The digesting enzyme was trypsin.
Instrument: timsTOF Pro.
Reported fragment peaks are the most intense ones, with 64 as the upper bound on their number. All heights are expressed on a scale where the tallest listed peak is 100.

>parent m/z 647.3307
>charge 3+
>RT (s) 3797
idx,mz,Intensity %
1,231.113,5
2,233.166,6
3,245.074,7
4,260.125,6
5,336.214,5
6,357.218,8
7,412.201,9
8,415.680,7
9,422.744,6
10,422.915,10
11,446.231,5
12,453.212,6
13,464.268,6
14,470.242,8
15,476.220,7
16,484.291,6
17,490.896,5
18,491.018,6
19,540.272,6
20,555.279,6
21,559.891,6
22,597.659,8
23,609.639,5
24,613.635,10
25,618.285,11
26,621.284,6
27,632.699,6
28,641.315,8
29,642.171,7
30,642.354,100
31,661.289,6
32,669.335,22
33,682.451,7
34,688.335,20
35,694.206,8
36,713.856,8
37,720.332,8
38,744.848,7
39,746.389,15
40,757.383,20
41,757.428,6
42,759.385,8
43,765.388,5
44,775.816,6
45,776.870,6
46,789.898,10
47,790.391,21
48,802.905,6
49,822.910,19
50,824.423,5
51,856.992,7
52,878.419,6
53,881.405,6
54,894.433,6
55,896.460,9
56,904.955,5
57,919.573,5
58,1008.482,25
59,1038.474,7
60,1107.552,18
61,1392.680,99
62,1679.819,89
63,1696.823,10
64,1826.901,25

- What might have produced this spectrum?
  LFTSVGEVVNHDPVVGDR [confident, 99%]

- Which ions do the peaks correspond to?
  446.23 is y4 | 642.35 is y6 | 757.38 is y7 | 894.43 is y8 | 1008.48 is y9 | 1107.55 is y10 | 1392.68 is y13 | 746.39 is y14^2 | 789.90 is y15^2 | 1679.82 is y16 | 1826.90 is y17 | 609.64 is y17^3 | 688.34 is y13-NH3^2 | 904.96 is y17-H2O^2 | 641.32 is b12-NH3^2 | 233.17 is a2